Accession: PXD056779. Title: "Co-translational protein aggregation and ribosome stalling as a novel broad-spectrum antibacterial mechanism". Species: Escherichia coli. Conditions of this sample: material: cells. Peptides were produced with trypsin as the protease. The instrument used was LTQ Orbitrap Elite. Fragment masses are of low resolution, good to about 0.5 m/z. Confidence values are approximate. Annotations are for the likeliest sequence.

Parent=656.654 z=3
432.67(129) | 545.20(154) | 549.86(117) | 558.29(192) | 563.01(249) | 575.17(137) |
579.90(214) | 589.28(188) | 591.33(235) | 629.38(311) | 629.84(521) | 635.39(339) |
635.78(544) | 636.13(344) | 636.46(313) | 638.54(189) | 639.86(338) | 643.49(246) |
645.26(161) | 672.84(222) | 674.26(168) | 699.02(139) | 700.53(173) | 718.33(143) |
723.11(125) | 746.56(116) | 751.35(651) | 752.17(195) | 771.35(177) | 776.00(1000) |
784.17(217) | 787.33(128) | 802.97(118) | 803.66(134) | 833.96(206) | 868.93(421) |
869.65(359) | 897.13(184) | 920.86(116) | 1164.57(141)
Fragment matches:
ion	m/z
y4	545.20
y5 +E	674.26
y6 +L	787.33
y12 2+	784.17
y14 2+ +GI	868.93
y14 3+	579.90
b10 2+	591.33
Interpretation: C[+57.0215]AGINHM[+15.9949]AFYLELERK (probable, 90%)
Elemental formula: C86H134N24O25S2 | Explained intensity: 15% | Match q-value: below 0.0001 | Protein: Alpha-galactosidase (melA, P06720) | Precursor neutral mass: 1966.940 Da